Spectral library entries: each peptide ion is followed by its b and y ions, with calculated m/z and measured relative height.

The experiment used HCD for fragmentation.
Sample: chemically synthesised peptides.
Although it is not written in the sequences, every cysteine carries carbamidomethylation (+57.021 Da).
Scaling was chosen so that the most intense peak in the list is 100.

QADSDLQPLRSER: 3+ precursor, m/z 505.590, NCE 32
175.119 Th / 14 "y1"
200.103 Th / 3 "b2"
379.219 Th / 42 "y6++"
391.194 Th / 4 "y3"
443.249 Th / 24 "y7++"
499.791 Th / 100 "y8++"
557.304 Th / 47 "y9++"
600.820 Th / 64 "y10++"
658.334 Th / 74 "y11++"
693.852 Th / 22 "y12++"
757.432 Th / 4 "y6"

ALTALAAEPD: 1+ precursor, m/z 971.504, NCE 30
134.045 Th / 8 "y1"
185.128 Th / 14 "b2"
231.098 Th / 47 "y2"
286.176 Th / 39 "b3"
357.213 Th / 100 "b4"
470.297 Th / 46 "b5"
541.334 Th / 69 "b6"
612.372 Th / 39 "b7"
741.414 Th / 15 "b8"

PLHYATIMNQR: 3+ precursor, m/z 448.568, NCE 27
175.119 Th / 9 "y1"
256.137 Th / 6 "b4++"
274.634 Th / 8 "y4++"
291.655 Th / 12 "b5++"
303.178 Th / 6 "y2"
331.176 Th / 1 "y5++"
342.179 Th / 11 "b6++"
348.203 Th / 14 "b3"
417.220 Th / 56 "y3"
511.266 Th / 10 "b4"
548.261 Th / 100 "y4"
582.303 Th / 13 "b5"
661.345 Th / 20 "y5"
683.351 Th / 31 "b6"
762.393 Th / 17 "y6"
796.435 Th / 6 "b7"
833.430 Th / 3 "y7"

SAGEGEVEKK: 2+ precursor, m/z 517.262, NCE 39
147.113 Th / 22 "y1"
159.076 Th / 100 "b2"
216.098 Th / 32 "b3"
275.208 Th / 49 "y2"
345.140 Th / 7 "b4"
345.195 Th / 6 "y6++"
404.250 Th / 21 "y3"
409.716 Th / 3 "y7++"
438.227 Th / 18 "y8++"
444.209 Th / 5 "b9++"
473.746 Th / 10 "y9++"
503.319 Th / 24 "y4"
632.361 Th / 6 "y5"
689.383 Th / 65 "y6"
818.425 Th / 13 "y7"
875.447 Th / 77 "y8"
946.484 Th / 5 "y9"

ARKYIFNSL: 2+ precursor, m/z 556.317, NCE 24
132.102 Th / 25 "y1"
219.134 Th / 52 "y2"
333.177 Th / 25 "y3"
356.240 Th / 10 "b3"
390.232 Th / 17 "b6++"
447.253 Th / 43 "b7++"
480.245 Th / 21 "y4"
490.769 Th / 100 "b8++"
519.304 Th / 13 "b4"
632.388 Th / 59 "b5"
779.456 Th / 73 "b6"
893.499 Th / 48 "b7"

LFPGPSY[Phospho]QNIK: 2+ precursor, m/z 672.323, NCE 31
147.113 Th / 4 "y1"
260.197 Th / 1 "y2"
261.160 Th / 3 "b2"
465.210 Th / 20 "y7++"
493.721 Th / 7 "y8++"
542.247 Th / 100 "y9++"
615.781 Th / 3 "y10++"
745.328 Th / 1 "y5"
832.360 Th / 2 "y6"
929.413 Th / 6 "y7"
986.434 Th / 8 "y8"
1083.487 Th / 9 "y9"

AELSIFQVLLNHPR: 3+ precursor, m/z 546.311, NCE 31
201.087 Th / 100 "b2"
272.172 Th / 37 "y2"
314.171 Th / 10 "b3"
401.203 Th / 7 "b4"
409.231 Th / 16 "y3"
424.759 Th / 8 "y7++"
488.788 Th / 14 "y8++"
523.274 Th / 28 "y4"
562.322 Th / 57 "y9++"
618.864 Th / 17 "y10++"
636.358 Th / 41 "y5"
662.380 Th / 62 "y11++"
718.922 Th / 56 "y12++"
749.442 Th / 60 "y6"
848.510 Th / 45 "y7"
976.569 Th / 24 "y8"
1123.637 Th / 19 "y9"

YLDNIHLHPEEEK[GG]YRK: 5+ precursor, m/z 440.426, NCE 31
147.113 Th / 8 "y1"
277.155 Th / 7 "b2"
303.214 Th / 5 "y2"
354.711 Th / 7 "y4++"
398.203 Th / 49 "y8+++"
419.233 Th / 4 "y5++"
443.890 Th / 3 "y9+++"
466.277 Th / 13 "y3"
481.584 Th / 3 "y10+++"
483.754 Th / 10 "y6++"
527.271 Th / 39 "y11+++"
548.275 Th / 17 "y7++"
564.965 Th / 13 "y12+++"
596.801 Th / 100 "y8++"
602.980 Th / 16 "y13+++"
619.309 Th / 2 "b5"
641.322 Th / 50 "y14+++"
665.331 Th / 33 "y9++"
708.415 Th / 8 "y4"
721.873 Th / 15 "y10++"
756.367 Th / 3 "b6"
790.402 Th / 27 "y11++"
837.458 Th / 9 "y5"
846.944 Th / 5 "y12++"
869.452 Th / 2 "b7"
966.500 Th / 14 "y6"
1095.543 Th / 7 "y7"
1192.596 Th / 17 "y8"

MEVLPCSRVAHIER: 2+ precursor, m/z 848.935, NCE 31
175.119 Th / 91 "y1"
261.090 Th / 89 "b2"
304.162 Th / 7 "y2"
360.159 Th / 100 "b3"
440.759 Th / 5 "y7++"
473.243 Th / 7 "b4"
484.275 Th / 9 "y8++"
554.305 Th / 16 "y4"
612.817 Th / 27 "y10++"
625.342 Th / 11 "y5"
669.359 Th / 8 "y11++"
718.893 Th / 91 "y12++"
724.410 Th / 13 "y6"
761.879 Th / 8 "b13++"
1143.565 Th / 13 "b10"
1224.627 Th / 15 "y10"
1280.624 Th / 9 "b11"
1522.750 Th / 48 "b13"

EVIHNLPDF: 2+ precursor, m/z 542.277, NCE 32
166.086 Th / 100 "y1"
281.113 Th / 21 "y2"
378.166 Th / 83 "y3"
479.261 Th / 22 "b4"
593.304 Th / 71 "b5"
706.388 Th / 81 "b6"
855.436 Th / 6 "y7"
918.468 Th / 16 "b8"

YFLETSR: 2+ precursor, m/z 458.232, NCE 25
175.119 Th / 2 "y1"
262.151 Th / 2 "y2"
303.166 Th / 3 "y5++"
311.139 Th / 26 "b2"
363.199 Th / 9 "y3"
376.701 Th / 2 "y6++"
424.223 Th / 3 "b3"
492.241 Th / 26 "y4"
605.325 Th / 100 "y5"
752.394 Th / 23 "y6"